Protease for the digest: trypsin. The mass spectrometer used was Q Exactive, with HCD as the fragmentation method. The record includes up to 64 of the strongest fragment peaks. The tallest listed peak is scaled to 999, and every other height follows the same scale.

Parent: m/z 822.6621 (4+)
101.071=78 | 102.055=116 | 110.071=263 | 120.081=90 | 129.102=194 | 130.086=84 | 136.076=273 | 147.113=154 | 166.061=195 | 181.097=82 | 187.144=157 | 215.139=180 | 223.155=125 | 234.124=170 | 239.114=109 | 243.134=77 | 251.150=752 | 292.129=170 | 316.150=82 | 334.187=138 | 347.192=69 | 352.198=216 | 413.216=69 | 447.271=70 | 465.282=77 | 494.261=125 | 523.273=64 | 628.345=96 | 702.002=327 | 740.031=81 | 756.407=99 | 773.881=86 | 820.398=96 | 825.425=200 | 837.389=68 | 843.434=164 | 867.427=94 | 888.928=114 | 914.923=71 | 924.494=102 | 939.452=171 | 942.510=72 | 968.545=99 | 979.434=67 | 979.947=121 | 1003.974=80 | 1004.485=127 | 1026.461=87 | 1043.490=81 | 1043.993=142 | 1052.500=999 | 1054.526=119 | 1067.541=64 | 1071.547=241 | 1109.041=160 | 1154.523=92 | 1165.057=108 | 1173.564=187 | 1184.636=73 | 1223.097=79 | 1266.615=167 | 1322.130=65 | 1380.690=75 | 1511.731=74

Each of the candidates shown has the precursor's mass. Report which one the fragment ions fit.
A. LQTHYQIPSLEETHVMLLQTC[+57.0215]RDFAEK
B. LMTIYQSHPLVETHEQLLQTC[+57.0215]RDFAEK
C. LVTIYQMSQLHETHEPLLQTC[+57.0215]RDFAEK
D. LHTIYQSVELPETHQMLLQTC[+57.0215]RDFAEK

Final answer: D, LHTIYQSVELPETHQMLLQTC[+57.0215]RDFAEK. The matched b and y ions number 8 for A, 12 for B, 7 for C and 26 for D.

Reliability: 99%
Assignments: 1052.500 [y17++] | 251.150 [b2] | 702.002 [y17+++] | 136.076 [imm. Y] | 110.071 [imm. H] | 1071.547 [b9] | 352.198 [b3] | 825.425 [b7-H2O] | 129.102 [y1-H2O] | 1173.564 [y19++] | 215.139 [TI internal] | 939.452 [y15++] | 292.129 [YQ internal] | 1266.615 [y21++] | 843.434 [b7] | 1109.041 [y18++] | 187.144 [TI-CO internal] | 147.113 [y1] | 1043.993 [y17-NH3++] | 334.187 [b3-H2O] | 223.155 [a2] | 494.261 [y4] | 1054.526 [b9-NH3] | 102.055 [imm. E] | 888.928 [y14++] | 239.114 [HT internal] | 1165.057 [y19-NH3++] | 924.494 [b8-H2O] | 756.407 [b6] | 820.398 [y13++] | 628.345 [b5] | 1154.523 [y9] | 120.081 [imm. F] | 1026.461 [y8] | 130.086 [y1-NH3] | 316.150 [SVE internal] | 1043.490 [y17-H2O++] | 1003.974 [y16++] | 1223.097 [y20++] | 101.071 [imm. Q] | 243.134 [EL internal] | 465.282 [b4] | 1380.690 [y11] | 1511.731 [y12] | 1184.636 [b10] | 942.510 [b8] | 447.271 [b4-H2O] | 413.216 [b7-H2O++] | 347.192 [y3] | 1322.130 [y22-NH3++]